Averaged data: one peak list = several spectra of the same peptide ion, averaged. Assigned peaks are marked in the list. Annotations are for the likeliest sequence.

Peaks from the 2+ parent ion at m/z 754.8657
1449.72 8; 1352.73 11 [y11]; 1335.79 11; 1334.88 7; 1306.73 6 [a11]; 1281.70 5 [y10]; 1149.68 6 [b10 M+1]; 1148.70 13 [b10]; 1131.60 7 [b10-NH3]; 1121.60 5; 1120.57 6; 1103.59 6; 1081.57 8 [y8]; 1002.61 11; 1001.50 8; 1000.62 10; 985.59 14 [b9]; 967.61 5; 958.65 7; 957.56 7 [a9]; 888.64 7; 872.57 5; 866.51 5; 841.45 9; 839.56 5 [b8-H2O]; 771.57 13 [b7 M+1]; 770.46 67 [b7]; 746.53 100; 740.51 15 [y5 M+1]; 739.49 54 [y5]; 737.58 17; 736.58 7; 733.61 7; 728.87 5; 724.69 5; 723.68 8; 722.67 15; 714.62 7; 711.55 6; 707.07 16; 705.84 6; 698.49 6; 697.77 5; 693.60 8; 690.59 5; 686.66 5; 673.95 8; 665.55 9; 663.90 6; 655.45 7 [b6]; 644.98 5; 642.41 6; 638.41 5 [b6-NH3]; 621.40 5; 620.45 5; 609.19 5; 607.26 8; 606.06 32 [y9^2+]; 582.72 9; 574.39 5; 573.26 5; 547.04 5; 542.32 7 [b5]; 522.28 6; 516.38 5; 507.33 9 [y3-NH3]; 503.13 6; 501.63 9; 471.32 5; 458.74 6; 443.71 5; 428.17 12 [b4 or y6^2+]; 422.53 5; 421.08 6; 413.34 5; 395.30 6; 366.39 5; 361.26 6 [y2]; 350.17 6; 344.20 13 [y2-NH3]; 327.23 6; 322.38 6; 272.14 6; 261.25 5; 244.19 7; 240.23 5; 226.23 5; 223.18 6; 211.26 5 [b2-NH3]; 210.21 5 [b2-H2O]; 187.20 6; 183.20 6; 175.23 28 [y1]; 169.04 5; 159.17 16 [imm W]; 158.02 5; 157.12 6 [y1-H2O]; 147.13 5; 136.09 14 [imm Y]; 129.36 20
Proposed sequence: RAAENIDSQYWR, 99%
Mods: none
Monoisotopic mass: 1507.7168 Da
Explained intensity: 40%
Order not fixed by the main ion series: S8-Q9

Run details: Source species: Zea mays. Frag. method: HCD. Low-resolution MS/MS; allow 0.5 m/z on fragment masses.